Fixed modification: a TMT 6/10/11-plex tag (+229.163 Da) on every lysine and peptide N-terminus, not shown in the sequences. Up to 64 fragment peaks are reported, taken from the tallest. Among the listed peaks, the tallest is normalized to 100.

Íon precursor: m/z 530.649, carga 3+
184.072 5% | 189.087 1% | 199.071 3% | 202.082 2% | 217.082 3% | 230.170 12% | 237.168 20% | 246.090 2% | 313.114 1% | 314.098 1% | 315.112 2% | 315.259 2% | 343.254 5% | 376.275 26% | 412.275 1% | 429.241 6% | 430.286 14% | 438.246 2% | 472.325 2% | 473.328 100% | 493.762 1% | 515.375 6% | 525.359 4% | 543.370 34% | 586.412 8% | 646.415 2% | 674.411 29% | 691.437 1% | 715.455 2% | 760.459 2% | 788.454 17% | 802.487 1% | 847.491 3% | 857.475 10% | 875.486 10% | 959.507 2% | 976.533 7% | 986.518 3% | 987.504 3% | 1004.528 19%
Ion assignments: 473.328: y2 | 543.370: b3 | 674.411: b4 | 376.275: y1 | 237.168: y2++ | 1004.528: b7 | 788.454: b5 | 430.286: b2 | 230.170: cleaved tag | 875.486: b6 | 857.475: b6-H2O | 586.412: y3 | 976.533: a7 | 515.375: a3 | 343.254: b1 | 184.072: NS-H2O internal | 525.359: b3-H2O | 986.518: b7-H2O | 199.071: SE-H2O internal | 217.082: SE internal | 987.504: b7-NH3 | 847.491: a6 | 246.090: MN internal | 646.415: a4 | 760.459: a5 | 202.082: NS internal | 715.455: y4 | 315.259: a1 | 412.275: b2-H2O | 802.487: y5 | 189.087: SE-CO internal
Interpretation: LSIMNSELPK [99%]
Modified residues: only the fixed ones | Formula: C65[13C]8H126N14[15N]2O20S | Bond coverage: 9 of 9 | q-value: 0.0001

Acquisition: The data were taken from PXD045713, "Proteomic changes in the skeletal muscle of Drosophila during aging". The sample was obtained from Drosophila melanogaster. The sample: run type: fraction series; strain: w1118; material: thorax (skeletal muscle), male; mixed conditions: age 1 week and 8 weeks; fraction: 6. Proteolysis was carried out with trypsin. MS/MS on Orbitrap Fusion, fragmentation by HCD.